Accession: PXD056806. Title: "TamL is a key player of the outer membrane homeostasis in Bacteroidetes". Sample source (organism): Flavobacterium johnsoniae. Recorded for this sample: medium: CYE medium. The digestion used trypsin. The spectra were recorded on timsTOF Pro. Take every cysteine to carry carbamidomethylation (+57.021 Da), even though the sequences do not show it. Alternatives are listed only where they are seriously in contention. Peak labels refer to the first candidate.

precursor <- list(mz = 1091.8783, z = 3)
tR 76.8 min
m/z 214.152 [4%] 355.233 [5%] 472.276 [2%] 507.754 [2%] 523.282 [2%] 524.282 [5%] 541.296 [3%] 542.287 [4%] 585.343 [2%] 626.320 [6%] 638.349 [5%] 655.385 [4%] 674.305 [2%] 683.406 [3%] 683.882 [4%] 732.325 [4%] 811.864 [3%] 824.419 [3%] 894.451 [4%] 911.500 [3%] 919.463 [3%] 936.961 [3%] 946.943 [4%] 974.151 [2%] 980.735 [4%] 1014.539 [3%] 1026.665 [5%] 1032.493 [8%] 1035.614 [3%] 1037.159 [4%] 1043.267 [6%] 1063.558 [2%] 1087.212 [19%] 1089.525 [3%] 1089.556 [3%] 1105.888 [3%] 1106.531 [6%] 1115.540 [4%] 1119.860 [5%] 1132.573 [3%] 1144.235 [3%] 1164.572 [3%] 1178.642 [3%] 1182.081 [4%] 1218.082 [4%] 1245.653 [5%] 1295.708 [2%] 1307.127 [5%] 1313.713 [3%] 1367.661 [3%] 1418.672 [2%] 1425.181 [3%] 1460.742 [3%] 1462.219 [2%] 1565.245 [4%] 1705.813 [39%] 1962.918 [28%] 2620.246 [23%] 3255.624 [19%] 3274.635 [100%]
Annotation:
m/z 626.320: y5
m/z 1014.539: y9
m/z 1705.813: y15
m/z 1962.918: y17 +AW
m/z 1182.081: y21^2
m/z 2620.246: y24 +GEA
m/z 355.233: b3 +QLI
m/z 541.296: b5 +AD
m/z 911.500: b9
m/z 523.282: b5-H2O
m/z 524.282: b5-NH3
m/z 894.451: b9-NH3
m/z 214.152: a2
Possible peptides:
- QLIADLGEASTLVAWPNETSYTSTVEHVNK (90%)
Modified residues: none | Calculated monoisotopic mass: 3272.6201 Da | Bond coverage: 8 of 29 | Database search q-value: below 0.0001 | Taxon: Flavobacterium johnsoniae | Observed mass: 3272.613 Da